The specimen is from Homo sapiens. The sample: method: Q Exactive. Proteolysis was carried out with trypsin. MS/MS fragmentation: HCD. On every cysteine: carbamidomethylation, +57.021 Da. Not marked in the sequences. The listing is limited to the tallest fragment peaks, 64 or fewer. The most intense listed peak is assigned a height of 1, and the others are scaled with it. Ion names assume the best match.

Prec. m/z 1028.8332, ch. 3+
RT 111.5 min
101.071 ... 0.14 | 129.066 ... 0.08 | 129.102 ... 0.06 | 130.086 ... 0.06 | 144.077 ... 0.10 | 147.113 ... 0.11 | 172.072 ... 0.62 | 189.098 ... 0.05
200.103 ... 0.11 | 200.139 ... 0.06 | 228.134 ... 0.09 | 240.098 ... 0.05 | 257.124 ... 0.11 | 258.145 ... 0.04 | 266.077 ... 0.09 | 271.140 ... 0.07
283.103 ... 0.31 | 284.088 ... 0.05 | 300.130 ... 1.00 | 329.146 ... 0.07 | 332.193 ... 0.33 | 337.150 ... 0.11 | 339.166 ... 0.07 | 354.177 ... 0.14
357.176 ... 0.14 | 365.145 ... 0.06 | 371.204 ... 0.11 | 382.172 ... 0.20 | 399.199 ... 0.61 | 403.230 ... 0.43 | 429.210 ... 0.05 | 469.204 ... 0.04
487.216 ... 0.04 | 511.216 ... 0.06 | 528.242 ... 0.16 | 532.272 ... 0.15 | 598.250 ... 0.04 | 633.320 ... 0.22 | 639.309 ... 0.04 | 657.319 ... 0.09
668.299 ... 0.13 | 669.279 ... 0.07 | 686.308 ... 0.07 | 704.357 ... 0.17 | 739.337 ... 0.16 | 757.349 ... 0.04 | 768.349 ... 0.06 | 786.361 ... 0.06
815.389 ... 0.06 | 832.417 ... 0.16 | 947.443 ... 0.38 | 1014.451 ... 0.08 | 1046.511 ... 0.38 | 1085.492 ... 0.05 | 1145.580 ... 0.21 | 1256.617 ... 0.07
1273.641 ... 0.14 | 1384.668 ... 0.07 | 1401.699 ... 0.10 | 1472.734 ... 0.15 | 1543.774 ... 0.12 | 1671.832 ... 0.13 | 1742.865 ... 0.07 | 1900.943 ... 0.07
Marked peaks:
147.11,y1
332.19,y3
403.23,y4
532.27,y5
633.32,y6
704.36,y7
832.42,y8
947.44,y9
1046.51,y10
1145.58,y11
1273.64,y12
1401.70,y13
1472.73,y14
1543.77,y15
1671.83,y17
1742.87,y18
1900.94,y20
172.07,b1
300.13,b2
399.20,b3
528.24,b4
686.31,b6
757.35,b7
1014.45,b9
1085.49,b10
129.10,y1-H2O
130.09,y1-NH3
258.15,y2-NH3
815.39,y8-NH3
1256.62,y12-NH3
1384.67,y13-NH3
283.10,b2-NH3
382.17,b3-NH3
511.22,b4-NH3
668.30,b6-H2O
669.28,b6-NH3
739.34,b7-H2O
144.08,a1
371.20,a3
129.07,internal AG
200.10,internal AQ
200.14,internal QV-CO
228.13,internal QV
257.12,internal QQ
271.14,internal AAQ
329.15,internal AQE
339.17,internal QVE-H2O
357.18,internal QVE
101.07,imm(Q)
Leading candidate: [+43.0058]-QQVEGTAQEAVSAAGAAAQQVVDQATEAGQK
Reliability: 0.99
Modifications: carbamylation on the N-terminus | Intensity explained: 89% | Order not shown by the fragments: G5-T6, Q8-E9, S12-A13, G15-A16, G29-Q30